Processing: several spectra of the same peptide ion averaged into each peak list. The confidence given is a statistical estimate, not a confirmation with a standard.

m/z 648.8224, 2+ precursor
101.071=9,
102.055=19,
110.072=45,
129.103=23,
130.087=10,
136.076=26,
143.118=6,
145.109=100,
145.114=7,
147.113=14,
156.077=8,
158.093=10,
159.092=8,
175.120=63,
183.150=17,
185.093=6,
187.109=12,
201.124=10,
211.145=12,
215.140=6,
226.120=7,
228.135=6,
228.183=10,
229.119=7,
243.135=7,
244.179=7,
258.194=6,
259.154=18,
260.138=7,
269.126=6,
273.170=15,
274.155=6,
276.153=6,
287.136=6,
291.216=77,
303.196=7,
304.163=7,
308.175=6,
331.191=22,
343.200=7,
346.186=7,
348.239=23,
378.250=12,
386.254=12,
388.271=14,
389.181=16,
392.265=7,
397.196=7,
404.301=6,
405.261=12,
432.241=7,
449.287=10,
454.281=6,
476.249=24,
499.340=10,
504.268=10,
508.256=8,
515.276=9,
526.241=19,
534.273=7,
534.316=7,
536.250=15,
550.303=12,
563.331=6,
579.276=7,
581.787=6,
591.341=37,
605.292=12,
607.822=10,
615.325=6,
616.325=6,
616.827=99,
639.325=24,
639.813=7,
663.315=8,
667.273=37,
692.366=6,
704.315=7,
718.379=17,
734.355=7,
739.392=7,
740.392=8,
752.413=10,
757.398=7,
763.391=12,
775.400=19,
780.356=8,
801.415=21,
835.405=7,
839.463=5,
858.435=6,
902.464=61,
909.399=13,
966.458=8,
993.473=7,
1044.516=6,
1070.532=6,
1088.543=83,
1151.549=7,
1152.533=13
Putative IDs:
* (+144.10)-WTM(+15.99)LEATER (confidence 90%)
Molecular formula: C53[13C]3H89N14[15N]O18S
Calculated monoisotopic mass: 1295.6302 Da
Share of listed intensity explained: 34%
Backbone bonds with an ion: 7 of 8
Order not shown by the fragments: A6-T7
Peak identities: 175.120 y1, 304.163 y2, 476.249 y4, 605.292 y5, 718.379 y6, 966.458 y8, 331.191 b1, 432.241 b2, 579.276 b3, 692.366 b4, 158.093 y1-NH3, 287.136 y2-NH3, 801.415 y7-CH4SO, 902.464 y8-CH4SO, 515.276 b3-CH4SO, 757.398 b5-CH4SO, 303.196 a1, 616.827 prec-CH4SO 2+, 102.055 immonium E, 159.092 immonium W, 145.109 tag ion

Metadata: Organism of origin: Plasmodium falciparum. The fragments were produced by HCD.